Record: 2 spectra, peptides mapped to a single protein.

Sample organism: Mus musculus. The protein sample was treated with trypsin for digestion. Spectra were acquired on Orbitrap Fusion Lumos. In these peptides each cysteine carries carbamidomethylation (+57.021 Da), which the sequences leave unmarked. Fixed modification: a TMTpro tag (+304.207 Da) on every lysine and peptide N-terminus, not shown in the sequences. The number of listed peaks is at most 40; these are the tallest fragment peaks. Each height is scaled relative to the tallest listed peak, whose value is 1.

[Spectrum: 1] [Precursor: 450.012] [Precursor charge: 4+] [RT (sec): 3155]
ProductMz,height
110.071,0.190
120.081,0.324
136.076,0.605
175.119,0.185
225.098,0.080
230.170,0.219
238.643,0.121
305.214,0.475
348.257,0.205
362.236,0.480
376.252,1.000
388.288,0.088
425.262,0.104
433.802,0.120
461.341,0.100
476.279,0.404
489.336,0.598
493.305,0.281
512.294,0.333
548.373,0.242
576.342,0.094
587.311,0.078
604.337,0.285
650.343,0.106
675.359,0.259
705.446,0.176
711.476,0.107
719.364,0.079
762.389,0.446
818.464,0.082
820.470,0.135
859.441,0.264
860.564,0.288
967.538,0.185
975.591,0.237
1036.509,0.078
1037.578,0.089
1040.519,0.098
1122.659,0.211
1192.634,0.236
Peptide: GNQAFDVGRPK - 99%
Peak assignments:
  120.081 immonium F
  305.214 cleaved tag
  362.236 b1
  476.279 b2
  548.373 y2
  576.342 a3
  587.311 b3-NH3
  604.337 b3
  860.564 y5
  975.591 y6
  1122.659 y7
Likely also present: AIPSYSHLR/3 at m/z 449.93, with y1 175.119, y3 425.262, b2 489.336, y4 512.294, y5 675.359, y6 762.389, y7 859.441

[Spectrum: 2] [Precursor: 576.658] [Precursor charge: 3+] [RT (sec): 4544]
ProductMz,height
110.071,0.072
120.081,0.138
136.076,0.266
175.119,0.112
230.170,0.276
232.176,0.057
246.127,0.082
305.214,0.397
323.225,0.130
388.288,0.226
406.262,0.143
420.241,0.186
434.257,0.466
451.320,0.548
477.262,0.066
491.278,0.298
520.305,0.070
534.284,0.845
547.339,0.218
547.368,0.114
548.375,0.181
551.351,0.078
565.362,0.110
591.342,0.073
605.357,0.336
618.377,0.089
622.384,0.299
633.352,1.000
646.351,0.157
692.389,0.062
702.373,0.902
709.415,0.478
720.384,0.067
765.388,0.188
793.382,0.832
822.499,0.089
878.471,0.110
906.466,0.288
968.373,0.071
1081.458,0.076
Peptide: DGGVCLLSGNK - 99%
Peak assignments:
  305.214 cleaved tag
  420.241 b1
  451.320 y1
  477.262 b2
  534.284 b3
  565.362 y2
  605.357 y3-NH3
  622.384 y3
  633.352 b4
  646.351 y10-NH3^2
  692.389 y4-NH3
  709.415 y4
  765.388 a5
  793.382 b5
  822.499 y5
  878.471 a6
  906.466 b6

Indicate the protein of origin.
Cation-independent mannose-6-phosphate receptor (Igf2r, Q07113).